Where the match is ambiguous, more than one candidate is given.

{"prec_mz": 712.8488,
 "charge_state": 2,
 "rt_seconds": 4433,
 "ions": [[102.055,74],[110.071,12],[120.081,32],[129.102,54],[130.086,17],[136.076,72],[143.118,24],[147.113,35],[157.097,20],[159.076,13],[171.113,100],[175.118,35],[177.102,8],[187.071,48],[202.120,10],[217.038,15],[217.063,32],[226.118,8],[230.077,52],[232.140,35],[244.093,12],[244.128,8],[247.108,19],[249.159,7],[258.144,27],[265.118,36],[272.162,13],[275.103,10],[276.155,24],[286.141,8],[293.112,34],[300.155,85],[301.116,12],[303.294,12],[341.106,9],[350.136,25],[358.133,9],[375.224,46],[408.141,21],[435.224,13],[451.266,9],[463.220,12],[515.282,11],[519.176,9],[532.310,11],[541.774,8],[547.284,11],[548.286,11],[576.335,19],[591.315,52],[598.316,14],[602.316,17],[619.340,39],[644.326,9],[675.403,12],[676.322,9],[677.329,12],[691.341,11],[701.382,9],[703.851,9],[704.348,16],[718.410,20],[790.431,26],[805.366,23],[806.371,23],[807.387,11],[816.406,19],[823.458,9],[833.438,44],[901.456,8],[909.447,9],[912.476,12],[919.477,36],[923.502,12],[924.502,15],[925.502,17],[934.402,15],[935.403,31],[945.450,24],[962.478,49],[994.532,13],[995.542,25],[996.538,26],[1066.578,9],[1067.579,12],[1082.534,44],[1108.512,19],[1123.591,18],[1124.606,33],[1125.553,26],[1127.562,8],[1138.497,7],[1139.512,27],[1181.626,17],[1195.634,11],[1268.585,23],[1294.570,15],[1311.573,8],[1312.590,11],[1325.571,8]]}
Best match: LGEYEDVSR[Deamidated]VEK
How sure: 90%
Precursor mass error: -0.0 ppm | Cleavages seen: 10 of 11 | From protein: Tubulin-folding cofactor B (TBCB, Q99426) | Position in protein: 95-106 | Observed mass: 1423.683 Da | Stretches of unproven order: L1-G2
Assigned peaks:
171.113  b2+
300.155  b3+
102.055  immonium E
136.076  immonium Y
129.102  y1-H2O+
962.478  y8+
375.224  y3+
833.438  y7+
619.340  y5+
147.113  y1+
258.144  y2-H2O+
1125.553  y9+
350.136  int(GEY)
276.155  y2+
945.450  y8-NH3+
143.118  a2+
408.141  int(YED)
718.410  y6+
1108.512  y9-NH3+
816.406  y7-NH3+
130.086  y1-NH3+
602.316  y5-NH3+
1294.570  y11-NH3+
435.224  a4+
272.162  a3+
463.220  b4+
515.282  y4-NH3+
532.310  y4+
703.851  precursor-H2O++
701.382  y6-NH3+

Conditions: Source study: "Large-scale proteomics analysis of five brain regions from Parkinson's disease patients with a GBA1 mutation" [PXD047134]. Sample source (organism): Homo sapiens. Digestion enzyme: trypsin. The fragmentation method was HCD, and the measurements were made on Q Exactive HF.